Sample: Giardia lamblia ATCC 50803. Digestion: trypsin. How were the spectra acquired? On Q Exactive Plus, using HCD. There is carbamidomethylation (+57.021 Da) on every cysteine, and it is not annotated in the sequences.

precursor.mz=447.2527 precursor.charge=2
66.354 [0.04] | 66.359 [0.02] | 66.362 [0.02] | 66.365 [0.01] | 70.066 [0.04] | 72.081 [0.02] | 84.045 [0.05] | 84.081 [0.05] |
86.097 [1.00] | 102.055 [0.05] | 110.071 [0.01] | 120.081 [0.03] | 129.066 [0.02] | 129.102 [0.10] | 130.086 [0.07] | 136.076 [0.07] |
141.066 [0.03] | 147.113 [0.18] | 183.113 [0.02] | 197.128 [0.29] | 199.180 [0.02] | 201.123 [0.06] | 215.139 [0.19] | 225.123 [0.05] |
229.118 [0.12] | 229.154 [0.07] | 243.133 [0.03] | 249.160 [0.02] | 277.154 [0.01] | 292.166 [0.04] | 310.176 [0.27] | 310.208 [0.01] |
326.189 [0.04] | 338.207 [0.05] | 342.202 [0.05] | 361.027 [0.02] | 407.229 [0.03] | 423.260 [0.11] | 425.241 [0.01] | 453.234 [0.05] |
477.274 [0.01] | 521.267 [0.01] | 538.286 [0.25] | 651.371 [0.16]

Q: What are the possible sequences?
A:
- ELLDIYK	confident, 99%

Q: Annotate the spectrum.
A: 86.097: imm(L/I); 310.176: y2; 538.286: y4; 215.139: a2; 147.113: y1; 651.371: y5; 229.118: internal-LD; 423.260: y3; 129.102: y1-H2O; 130.086: y1-NH3; 136.076: imm(Y); 201.123: internal-LD-CO; 84.081: imm(K-NH3); 225.123: b2-H2O; 453.234: b4-H2O; 84.045: imm(E-H2O); 338.207: b3-H2O; 342.202: internal-LLD; 102.055: a1; 292.166: y2-H2O; 326.189: y5++; 243.133: b2; 249.160: internal-IY-CO; 277.154: internal-IY

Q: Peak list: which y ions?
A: y1, y2, y3, y4 and y5.

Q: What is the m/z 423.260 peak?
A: Peak at m/z 423.260, assigned y3: the last 3 residues (IYK), charge 1+.

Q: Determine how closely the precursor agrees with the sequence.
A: m/z (calc) = 447.2526; error = +0.3 ppm.

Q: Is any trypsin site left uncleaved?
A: Missed sites: 0.